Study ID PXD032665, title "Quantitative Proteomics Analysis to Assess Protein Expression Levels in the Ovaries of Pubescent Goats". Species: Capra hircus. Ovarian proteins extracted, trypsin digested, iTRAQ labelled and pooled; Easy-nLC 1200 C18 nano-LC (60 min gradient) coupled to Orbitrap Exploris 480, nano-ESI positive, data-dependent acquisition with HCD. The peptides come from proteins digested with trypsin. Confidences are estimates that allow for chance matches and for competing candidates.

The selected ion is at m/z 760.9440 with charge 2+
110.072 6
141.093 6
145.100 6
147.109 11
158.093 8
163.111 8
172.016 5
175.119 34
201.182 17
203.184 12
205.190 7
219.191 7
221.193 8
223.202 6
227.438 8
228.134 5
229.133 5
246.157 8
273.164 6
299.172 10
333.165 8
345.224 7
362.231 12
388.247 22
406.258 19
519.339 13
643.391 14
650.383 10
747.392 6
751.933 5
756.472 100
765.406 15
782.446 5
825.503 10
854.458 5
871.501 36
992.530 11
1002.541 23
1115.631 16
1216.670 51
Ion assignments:
ion	m/z
y1 +R	175.119
y2 +A	246.157
y3 +V	345.224
y7	643.391
y8 +L	756.472
y9 +N[+0.9840]	871.501
y10 +M	1002.541
y11 +L	1115.631
b1 +[+304.2054]-T	406.258
b2 +L	519.339
b3 +M	650.383
b4 +N[+0.9840]	765.406
b7 +LGG	992.530
y1-NH3	158.093
y2-NH3	229.133
y9-NH3	854.458
b4-H2O	747.392
precursor-H2O²⁺	751.933
LGG internal	228.134
GGLA internal	299.172
Interpretation: [+304.2054]-TLMN[+0.9840]LGGLAVAR [0.99]
Modifications: an iTRAQ 8-plex tag on the N-terminus and deamidation on N4 | Precursor error: +2.3 ppm | Explained intensity: 61% | Bonds covered: 9 of 11 | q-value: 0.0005 | Precursor neutral mass: 1519.873 Da